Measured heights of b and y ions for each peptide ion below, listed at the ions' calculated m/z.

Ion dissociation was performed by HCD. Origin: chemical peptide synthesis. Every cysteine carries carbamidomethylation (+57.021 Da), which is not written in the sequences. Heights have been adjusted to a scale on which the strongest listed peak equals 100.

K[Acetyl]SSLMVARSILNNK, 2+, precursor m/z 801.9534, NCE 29
m/z:147.113; RelativeIntensity:50; id:y1
m/z:258.145; RelativeIntensity:73; id:b2
m/z:261.156; RelativeIntensity:80; id:y2
m/z:345.177; RelativeIntensity:84; id:b3
m/z:375.199; RelativeIntensity:81; id:y3
m/z:488.283; RelativeIntensity:35; id:y4
m/z:671.879; RelativeIntensity:11; id:b12^2
m/z:673.385; RelativeIntensity:10; id:y12^2
m/z:716.901; RelativeIntensity:13; id:y13^2
m/z:844.500; RelativeIntensity:13; id:y7
m/z:915.537; RelativeIntensity:77; id:y8
m/z:1002.540; RelativeIntensity:12; id:b9
m/z:1014.605; RelativeIntensity:50; id:y9
m/z:1115.624; RelativeIntensity:64; id:b10
m/z:1145.646; RelativeIntensity:61; id:y10
m/z:1228.708; RelativeIntensity:100; id:b11
m/z:1342.751; RelativeIntensity:47; id:b12
m/z:1345.762; RelativeIntensity:39; id:y12
m/z:1432.794; RelativeIntensity:28; id:y13
m/z:1456.794; RelativeIntensity:18; id:b13

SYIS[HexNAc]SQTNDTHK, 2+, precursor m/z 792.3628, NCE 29
m/z:251.103; RelativeIntensity:100; id:b2
m/z:284.172; RelativeIntensity:4; id:y2
m/z:364.187; RelativeIntensity:29; id:b3
m/z:385.219; RelativeIntensity:9; id:y3
m/z:465.717; RelativeIntensity:5; id:y8^2
m/z:500.246; RelativeIntensity:4; id:y4
m/z:614.289; RelativeIntensity:10; id:y5
m/z:715.337; RelativeIntensity:24; id:y6
m/z:843.396; RelativeIntensity:7; id:y7
m/z:930.428; RelativeIntensity:36; id:y8
m/z:1220.539; RelativeIntensity:29; id:y9

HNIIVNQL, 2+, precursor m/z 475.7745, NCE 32
m/z:132.102; RelativeIntensity:11; id:y1
m/z:239.642; RelativeIntensity:5; id:b4^2
m/z:252.109; RelativeIntensity:34; id:b2
m/z:260.160; RelativeIntensity:3; id:y2
m/z:289.176; RelativeIntensity:4; id:b5^2
m/z:365.193; RelativeIntensity:67; id:b3
m/z:374.203; RelativeIntensity:2; id:y3
m/z:410.227; RelativeIntensity:4; id:b7^2
m/z:478.277; RelativeIntensity:100; id:b4
m/z:577.346; RelativeIntensity:37; id:b5
m/z:691.389; RelativeIntensity:15; id:b6
m/z:819.447; RelativeIntensity:5; id:b7

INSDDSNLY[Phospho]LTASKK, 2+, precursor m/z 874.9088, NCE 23
m/z:147.113; RelativeIntensity:3; id:y1
m/z:228.134; RelativeIntensity:25; id:b2
m/z:315.166; RelativeIntensity:5; id:b3
m/z:362.240; RelativeIntensity:20; id:y3
m/z:433.277; RelativeIntensity:13; id:y4
m/z:534.325; RelativeIntensity:20; id:y5
m/z:545.220; RelativeIntensity:15; id:b5
m/z:647.409; RelativeIntensity:16; id:y6
m/z:660.316; RelativeIntensity:15; id:y11^2
m/z:717.829; RelativeIntensity:20; id:y12^2
m/z:761.345; RelativeIntensity:100; id:y13^2
m/z:818.367; RelativeIntensity:42; id:y14^2
m/z:859.379; RelativeIntensity:7; id:b8
m/z:890.438; RelativeIntensity:31; id:y7
m/z:1003.522; RelativeIntensity:13; id:y8
m/z:1102.409; RelativeIntensity:6; id:b9
m/z:1117.565; RelativeIntensity:16; id:y9
m/z:1204.597; RelativeIntensity:31; id:y10
m/z:1215.493; RelativeIntensity:14; id:b10
m/z:1319.624; RelativeIntensity:18; id:y11
m/z:1434.651; RelativeIntensity:7; id:y12
m/z:1521.683; RelativeIntensity:17; id:y13

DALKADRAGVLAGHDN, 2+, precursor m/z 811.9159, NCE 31
m/z:187.071; RelativeIntensity:32; id:b2
m/z:300.155; RelativeIntensity:26; id:b3
m/z:428.250; RelativeIntensity:13; id:b4
m/z:499.287; RelativeIntensity:46; id:b5
m/z:562.776; RelativeIntensity:2; id:y11^2
m/z:614.314; RelativeIntensity:30; id:b6
m/z:662.342; RelativeIntensity:60; id:y13^2
m/z:718.884; RelativeIntensity:18; id:y14^2
m/z:754.402; RelativeIntensity:14; id:y15^2
m/z:782.379; RelativeIntensity:59; id:y8
m/z:841.453; RelativeIntensity:8; id:b8
m/z:1009.517; RelativeIntensity:60; id:y10
m/z:1124.544; RelativeIntensity:67; id:y11
m/z:1195.581; RelativeIntensity:100; id:y12
m/z:1323.676; RelativeIntensity:18; id:y13

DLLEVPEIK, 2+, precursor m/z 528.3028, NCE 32
m/z:147.113; RelativeIntensity:4; id:y1
m/z:229.118; RelativeIntensity:73; id:b2
m/z:260.197; RelativeIntensity:23; id:y2
m/z:342.202; RelativeIntensity:16; id:b3
m/z:389.239; RelativeIntensity:3; id:y3
m/z:414.247; RelativeIntensity:4; id:y7^2
m/z:471.245; RelativeIntensity:7; id:b4
m/z:486.292; RelativeIntensity:100; id:y4
m/z:585.361; RelativeIntensity:47; id:y5
m/z:714.403; RelativeIntensity:53; id:y6
m/z:827.487; RelativeIntensity:53; id:y7

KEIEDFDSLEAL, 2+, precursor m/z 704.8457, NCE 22
m/z:132.102; RelativeIntensity:21; id:y1
m/z:203.139; RelativeIntensity:70; id:y2
m/z:332.182; RelativeIntensity:14; id:y3
m/z:371.229; RelativeIntensity:6; id:b3
m/z:445.266; RelativeIntensity:3; id:y4
m/z:482.717; RelativeIntensity:5; id:b8^2
m/z:500.271; RelativeIntensity:9; id:b4
m/z:532.298; RelativeIntensity:2; id:y5
m/z:539.259; RelativeIntensity:12; id:b9^2
m/z:603.780; RelativeIntensity:100; id:b10^2
m/z:615.298; RelativeIntensity:8; id:b5
m/z:639.298; RelativeIntensity:65; id:b11^2
m/z:647.325; RelativeIntensity:2; id:y6
m/z:762.367; RelativeIntensity:9; id:b6
m/z:794.393; RelativeIntensity:2; id:y7
m/z:877.394; RelativeIntensity:11; id:b7
m/z:909.420; RelativeIntensity:2; id:y8
m/z:964.426; RelativeIntensity:26; id:b8
m/z:1038.463; RelativeIntensity:2; id:y9
m/z:1077.510; RelativeIntensity:51; id:b9
m/z:1206.552; RelativeIntensity:98; id:b10
m/z:1277.590; RelativeIntensity:26; id:b11

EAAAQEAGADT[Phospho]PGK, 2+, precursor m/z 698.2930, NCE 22
m/z:201.087; RelativeIntensity:20; id:b2
m/z:272.124; RelativeIntensity:25; id:b3
m/z:301.187; RelativeIntensity:23; id:y3
m/z:343.161; RelativeIntensity:30; id:b4
m/z:471.220; RelativeIntensity:20; id:b5
m/z:482.201; RelativeIntensity:16; id:y4
m/z:527.216; RelativeIntensity:27; id:y10^2
m/z:562.735; RelativeIntensity:20; id:y11^2
m/z:597.228; RelativeIntensity:25; id:y5
m/z:598.253; RelativeIntensity:35; id:y12^2
m/z:600.262; RelativeIntensity:25; id:b6
m/z:668.265; RelativeIntensity:24; id:y6
m/z:725.287; RelativeIntensity:100; id:y7
m/z:796.324; RelativeIntensity:87; id:y8
m/z:925.366; RelativeIntensity:78; id:y9
m/z:1053.425; RelativeIntensity:40; id:y10
m/z:1124.462; RelativeIntensity:40; id:y11

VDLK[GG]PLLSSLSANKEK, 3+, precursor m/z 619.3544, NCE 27
m/z:147.113; RelativeIntensity:7; id:y1
m/z:215.103; RelativeIntensity:19; id:b2
m/z:276.155; RelativeIntensity:2; id:y2
m/z:328.187; RelativeIntensity:5; id:b3
m/z:338.685; RelativeIntensity:4; id:y6^2
m/z:390.734; RelativeIntensity:3; id:b6^2
m/z:395.227; RelativeIntensity:6; id:y7^2
m/z:404.250; RelativeIntensity:1; id:y3
m/z:438.743; RelativeIntensity:7; id:y8^2
m/z:447.276; RelativeIntensity:4; id:b7^2
m/z:482.259; RelativeIntensity:14; id:y9^2
m/z:490.792; RelativeIntensity:3; id:b8^2
m/z:518.293; RelativeIntensity:5; id:y4
m/z:534.308; RelativeIntensity:2; id:b9^2
m/z:538.801; RelativeIntensity:5; id:y10^2
m/z:570.325; RelativeIntensity:20; id:b4
m/z:589.330; RelativeIntensity:12; id:y5
m/z:595.343; RelativeIntensity:1; id:y11^2
m/z:634.366; RelativeIntensity:1; id:b11^2
m/z:643.869; RelativeIntensity:100; id:y12^2
m/z:667.377; RelativeIntensity:2; id:b5
m/z:676.362; RelativeIntensity:43; id:y6
m/z:764.938; RelativeIntensity:37; id:y13^2
m/z:780.461; RelativeIntensity:12; id:b6
m/z:789.446; RelativeIntensity:12; id:y7
m/z:821.480; RelativeIntensity:25; id:y14^2
m/z:876.479; RelativeIntensity:16; id:y8
m/z:878.994; RelativeIntensity:22; id:y15^2
m/z:893.545; RelativeIntensity:7; id:b7
m/z:963.511; RelativeIntensity:25; id:y9
m/z:980.578; RelativeIntensity:3; id:b8
m/z:1067.609; RelativeIntensity:5; id:b9
m/z:1076.595; RelativeIntensity:6; id:y10
m/z:1286.731; RelativeIntensity:15; id:y12

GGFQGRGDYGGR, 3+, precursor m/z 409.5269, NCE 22
m/z:115.050; RelativeIntensity:4; id:b2
m/z:226.616; RelativeIntensity:1; id:y4^2
m/z:262.119; RelativeIntensity:6; id:b3
m/z:289.162; RelativeIntensity:6; id:y3
m/z:388.178; RelativeIntensity:1; id:b8^2
m/z:390.177; RelativeIntensity:2; id:b4
m/z:390.691; RelativeIntensity:2; id:y7^2
m/z:419.202; RelativeIntensity:92; id:y8^2
m/z:452.225; RelativeIntensity:8; id:y4
m/z:483.231; RelativeIntensity:100; id:y9^2
m/z:556.765; RelativeIntensity:27; id:y10^2
m/z:585.276; RelativeIntensity:1; id:y11^2
m/z:624.274; RelativeIntensity:2; id:y6